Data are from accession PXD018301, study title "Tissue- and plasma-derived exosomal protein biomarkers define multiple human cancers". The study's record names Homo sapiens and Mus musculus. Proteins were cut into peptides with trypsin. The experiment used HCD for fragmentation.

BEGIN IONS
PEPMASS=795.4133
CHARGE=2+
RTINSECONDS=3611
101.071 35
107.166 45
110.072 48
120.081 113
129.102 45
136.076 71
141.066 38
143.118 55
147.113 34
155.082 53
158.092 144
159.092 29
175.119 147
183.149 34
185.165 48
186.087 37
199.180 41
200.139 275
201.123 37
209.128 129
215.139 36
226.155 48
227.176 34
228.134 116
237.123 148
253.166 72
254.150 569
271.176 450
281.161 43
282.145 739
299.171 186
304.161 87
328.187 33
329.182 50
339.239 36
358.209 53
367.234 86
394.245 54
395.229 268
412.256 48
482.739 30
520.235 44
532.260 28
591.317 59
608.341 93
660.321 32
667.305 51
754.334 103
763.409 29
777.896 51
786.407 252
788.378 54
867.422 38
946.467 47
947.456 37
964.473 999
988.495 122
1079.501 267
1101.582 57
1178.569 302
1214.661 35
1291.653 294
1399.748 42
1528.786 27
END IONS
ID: (+57.02)-QIIVDPLSFSEER [toss-up]
Observed mass: 1588.812 Da
Fragment ions: y(8) at 964.47, b(2)-17 at 282.15, a(2) at 271.18, y(10) at 1178.57, y(11) at 1291.65, b(3)-17 at 395.23, y(9) at 1079.50, parent-18^2 at 786.41, b(2) at 299.17, y(1) at 175.12, a(1) at 158.09, imm(F) at 120.08, y(6) at 754.33, b(5)-18 at 608.34, y(2) at 304.16, b(3)-18 at 394.25, y(5) at 667.31, b(3) at 412.26, y(8)-18 at 946.47, y(4) at 520.24, b(2)-18 at 281.16, II-28 internal at 199.18, y(7) at 867.42, y(8)-17 at 947.46, b(1) at 186.09, LS internal at 201.12, imm(Q) at 101.07, II internal at 227.18, IVD internal at 328.19, y(8)^2 at 482.74